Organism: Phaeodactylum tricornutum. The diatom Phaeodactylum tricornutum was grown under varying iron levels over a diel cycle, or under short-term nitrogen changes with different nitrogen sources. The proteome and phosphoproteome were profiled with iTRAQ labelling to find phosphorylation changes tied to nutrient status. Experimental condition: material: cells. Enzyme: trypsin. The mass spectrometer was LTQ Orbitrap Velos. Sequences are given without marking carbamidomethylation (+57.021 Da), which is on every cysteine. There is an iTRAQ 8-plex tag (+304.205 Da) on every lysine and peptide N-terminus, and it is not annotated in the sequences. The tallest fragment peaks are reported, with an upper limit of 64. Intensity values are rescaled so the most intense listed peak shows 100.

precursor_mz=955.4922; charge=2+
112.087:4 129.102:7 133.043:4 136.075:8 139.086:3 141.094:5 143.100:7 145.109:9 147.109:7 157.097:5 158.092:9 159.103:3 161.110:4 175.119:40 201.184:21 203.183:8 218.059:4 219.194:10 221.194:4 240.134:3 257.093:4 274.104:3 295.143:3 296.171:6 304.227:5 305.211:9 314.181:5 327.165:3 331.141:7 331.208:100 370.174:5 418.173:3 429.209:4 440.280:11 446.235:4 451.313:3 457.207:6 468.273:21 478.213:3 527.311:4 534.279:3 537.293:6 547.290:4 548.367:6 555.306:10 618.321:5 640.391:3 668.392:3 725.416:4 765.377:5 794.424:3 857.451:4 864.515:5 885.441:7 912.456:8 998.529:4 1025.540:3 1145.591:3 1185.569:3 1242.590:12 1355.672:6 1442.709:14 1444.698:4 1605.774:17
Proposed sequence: YSLGCIFFATN[+0.9840]GVR (0.99)
PTMs: deamidation on N11 | Molecular formula: C80[13C]7H132N21[15N]O24S | Calculated mass: 1908.9711 Da | Bonds covered: 12 of 13 | Organism: Phaeodactylum tricornutum
Fragment ions:
* 112.087 = immonium R-NH3
* 129.102 = GV-CO internal
* 133.043 = immonium C(cam)
* 136.075 = immonium Y
* 157.097 = GV internal
* 158.092 = y1-NH3+
* 175.119 = y1+
* 218.059 = GC internal
* 274.104 = TN[+0.9840]G internal
* 295.143 = FF internal
* 305.211 = cleaved tag
* 314.181 = y3-NH3+
* 331.141 = LGC internal
* 331.208 = y3+
* 418.173 = SLGC internal
* 429.209 = y4-NH3+
* 440.280 = a1+
* 446.235 = y4+
* 468.273 = b1+
* 478.213 = GCIF internal
* 527.311 = a2+
* 537.293 = b2-H2O+
* 547.290 = y5+
* 555.306 = b2+
* 618.321 = y6+
* 640.391 = a3+
* 668.392 = b3+
* 725.416 = b4+
* 857.451 = a5+
* 885.441 = b5+
* 912.456 = y8+
* 998.529 = b6+
* 1025.540 = y9+
* 1145.591 = b7+
* 1185.569 = y10+
* 1242.590 = y11+
* 1355.672 = y12+
* 1442.709 = y13+